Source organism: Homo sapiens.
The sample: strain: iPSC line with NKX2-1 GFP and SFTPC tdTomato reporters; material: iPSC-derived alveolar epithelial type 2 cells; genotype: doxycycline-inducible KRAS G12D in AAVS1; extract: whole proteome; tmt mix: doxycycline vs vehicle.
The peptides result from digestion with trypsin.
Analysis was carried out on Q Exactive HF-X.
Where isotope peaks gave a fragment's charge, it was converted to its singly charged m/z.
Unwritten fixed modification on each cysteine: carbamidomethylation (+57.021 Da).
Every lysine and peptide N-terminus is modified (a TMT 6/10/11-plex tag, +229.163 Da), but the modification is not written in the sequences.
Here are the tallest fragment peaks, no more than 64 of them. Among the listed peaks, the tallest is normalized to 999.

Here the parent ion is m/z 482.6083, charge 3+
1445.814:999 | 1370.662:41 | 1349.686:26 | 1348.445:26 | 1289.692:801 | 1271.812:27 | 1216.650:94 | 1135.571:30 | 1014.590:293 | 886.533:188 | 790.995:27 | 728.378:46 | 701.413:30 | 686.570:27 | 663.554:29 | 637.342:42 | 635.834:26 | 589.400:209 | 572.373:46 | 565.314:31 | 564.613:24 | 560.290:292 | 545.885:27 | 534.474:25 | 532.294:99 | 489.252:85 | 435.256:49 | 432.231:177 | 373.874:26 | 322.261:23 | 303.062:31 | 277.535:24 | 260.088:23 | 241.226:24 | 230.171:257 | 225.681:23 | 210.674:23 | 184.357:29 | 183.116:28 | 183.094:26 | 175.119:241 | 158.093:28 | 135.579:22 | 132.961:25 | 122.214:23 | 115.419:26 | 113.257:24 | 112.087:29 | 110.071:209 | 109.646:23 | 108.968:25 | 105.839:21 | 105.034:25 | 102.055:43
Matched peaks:
y1+	175.119
y3+	589.400
y6+	886.533
y8+	1014.590
y9++	565.314
b2+	432.231
b3+	489.252
b4+	560.290
b6+	728.378
y1-NH3+	158.093
y3-NH3+	572.373
y4-NH3+	701.413
y6-NH3++	435.256
a4+	532.294
precursor+	1445.814
imm E	102.055
imm R-NH3	112.087
cleaved tag	230.171
Best hit: SDGAPAEGKR (0.99)
Elemental formula: C55[13C]8H106N16[15N]2O20; Calculated monoisotopic mass: 1444.8040 Da; Explained intensity: 61%; Cleavages seen: 7 of 9; Source protein: THO complex subunit 5 (THOC5, Q13769); Order not shown by the fragments: P5-A6, G8-K9